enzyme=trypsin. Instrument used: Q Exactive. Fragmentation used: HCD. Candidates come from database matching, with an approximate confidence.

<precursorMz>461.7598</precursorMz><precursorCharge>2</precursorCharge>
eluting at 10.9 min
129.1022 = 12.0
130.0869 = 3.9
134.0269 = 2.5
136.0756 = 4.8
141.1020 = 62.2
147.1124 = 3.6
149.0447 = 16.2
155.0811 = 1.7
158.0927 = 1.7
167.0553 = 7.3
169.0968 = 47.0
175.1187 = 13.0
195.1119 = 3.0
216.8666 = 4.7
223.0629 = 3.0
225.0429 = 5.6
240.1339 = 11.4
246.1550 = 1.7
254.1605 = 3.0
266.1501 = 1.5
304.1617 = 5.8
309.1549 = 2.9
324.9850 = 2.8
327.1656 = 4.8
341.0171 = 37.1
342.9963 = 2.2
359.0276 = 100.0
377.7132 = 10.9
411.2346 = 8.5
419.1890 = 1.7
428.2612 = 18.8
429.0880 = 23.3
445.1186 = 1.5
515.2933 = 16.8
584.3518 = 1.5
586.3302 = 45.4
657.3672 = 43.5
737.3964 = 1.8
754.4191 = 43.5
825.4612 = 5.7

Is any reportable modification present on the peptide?
No.

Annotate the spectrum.
y1 = 175.12, y4 = 428.26, y5 = 515.29, y6 = 586.33, y7 = 657.37, y8 = 754.42, y8++ = 377.71, y9 = 825.46, b2 = 169.10, b3 = 266.15, y1-NH3 = 158.09, y4-NH3 = 411.23, y8-NH3 = 737.40, a2 = 141.10, internal PG = 155.08, internal APA = 240.13, internal PAAS = 327.17

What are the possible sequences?
PAPAASPGVR, 0.99

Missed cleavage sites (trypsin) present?
Zero missed sites.

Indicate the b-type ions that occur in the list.
b2 and b3.